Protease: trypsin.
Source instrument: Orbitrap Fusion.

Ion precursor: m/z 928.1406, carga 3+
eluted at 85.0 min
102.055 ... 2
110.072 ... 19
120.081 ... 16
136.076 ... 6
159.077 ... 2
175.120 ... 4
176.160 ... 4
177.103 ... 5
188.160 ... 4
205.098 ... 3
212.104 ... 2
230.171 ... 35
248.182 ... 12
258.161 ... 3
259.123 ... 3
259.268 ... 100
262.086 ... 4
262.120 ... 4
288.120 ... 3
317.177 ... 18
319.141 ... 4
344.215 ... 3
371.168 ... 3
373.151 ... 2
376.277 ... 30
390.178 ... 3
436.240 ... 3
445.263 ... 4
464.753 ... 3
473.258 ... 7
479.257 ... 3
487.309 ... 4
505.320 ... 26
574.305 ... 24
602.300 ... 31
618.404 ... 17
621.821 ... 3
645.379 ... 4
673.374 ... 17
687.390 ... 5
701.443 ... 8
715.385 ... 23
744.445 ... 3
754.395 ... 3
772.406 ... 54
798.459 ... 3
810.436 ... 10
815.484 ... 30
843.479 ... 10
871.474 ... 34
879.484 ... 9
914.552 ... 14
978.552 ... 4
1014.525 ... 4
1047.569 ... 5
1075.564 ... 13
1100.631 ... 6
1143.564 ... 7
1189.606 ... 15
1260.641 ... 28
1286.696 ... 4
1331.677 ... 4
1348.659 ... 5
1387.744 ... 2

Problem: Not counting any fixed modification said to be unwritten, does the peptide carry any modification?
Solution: The answer is yes: a TMT 6/10/11-plex tag on the N-terminus, oxidation on M18 and a TMT 6/10/11-plex tag on K21.

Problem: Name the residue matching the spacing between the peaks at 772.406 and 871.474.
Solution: The residue mass of valine (V) is 99.068, which matches the gap of 99.068.

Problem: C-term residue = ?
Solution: That is lysine (K).

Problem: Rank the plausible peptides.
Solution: (+229.16)-NEEIGVGFNAATGEWVNM(+15.99)IEK(+229.16)
P(correct): 0.99
Next best: none found

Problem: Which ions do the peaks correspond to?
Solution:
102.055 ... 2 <E immonium>
110.072 ... 19 <?>
120.081 ... 16 <F immonium>
136.076 ... 6 <?>
159.077 ... 2 <TG internal>
175.120 ... 4 <?>
176.160 ... 4 <?>
177.103 ... 5 <GF-CO internal>
188.160 ... 4 <?>
205.098 ... 3 <GF internal>
212.104 ... 2 <?>
230.171 ... 35 <cleaved tag>
248.182 ... 12 <?>
258.161 ... 3 <?>
259.123 ... 3 <?>
259.268 ... 100 <?>
262.086 ... 4 <NM(+15.99) internal>
262.120 ... 4 <FN internal>
288.120 ... 3 <TGE internal>
317.177 ... 18 <?>
319.141 ... 4 <GFN internal>
344.215 ... 3 <b1>
371.168 ... 3 <?>
373.151 ... 2 <GEW internal>
376.277 ... 30 <y1>
390.178 ... 3 <GFNA internal>
436.240 ... 3 <?>
445.263 ... 4 <a2>
464.753 ... 3 <?>
473.258 ... 7 <b2>
479.257 ... 3 <?>
487.309 ... 4 <y2-H2O>
505.320 ... 26 <y2>
574.305 ... 24 <a3>
602.300 ... 31 <b3>
618.404 ... 17 <y3>
621.821 ... 3 <?>
645.379 ... 4 <?>
673.374 ... 17 <?>
687.390 ... 5 <a4>
701.443 ... 8 <y4-CH4SO>
715.385 ... 23 <b4>
744.445 ... 3 <?>
754.395 ... 3 <b5-H2O>
772.406 ... 54 <b5>
798.459 ... 3 <?>
810.436 ... 10 <?>
815.484 ... 30 <y5-CH4SO>
843.479 ... 10 <a6>
871.474 ... 34 <b6>
879.484 ... 9 <y5>
914.552 ... 14 <y6-CH4SO>
978.552 ... 4 <y6>
1014.525 ... 4 <?>
1047.569 ... 5 <a8>
1075.564 ... 13 <b8>
1100.631 ... 6 <y7-CH4SO>
1143.564 ... 7 <?>
1189.606 ... 15 <b9>
1260.641 ... 28 <b10>
1286.696 ... 4 <y9-CH4SO>
1331.677 ... 4 <b11>
1348.659 ... 5 <?>
1387.744 ... 2 <y10-CH4SO>

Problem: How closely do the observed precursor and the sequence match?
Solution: The calculated m/z equals 928.1423; accordingly, the error equals -1.8 ppm.

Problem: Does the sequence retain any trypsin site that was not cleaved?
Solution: None.

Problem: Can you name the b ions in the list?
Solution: b1, b2, b3, b4, b5, b6, b8, b9, b10 and b11.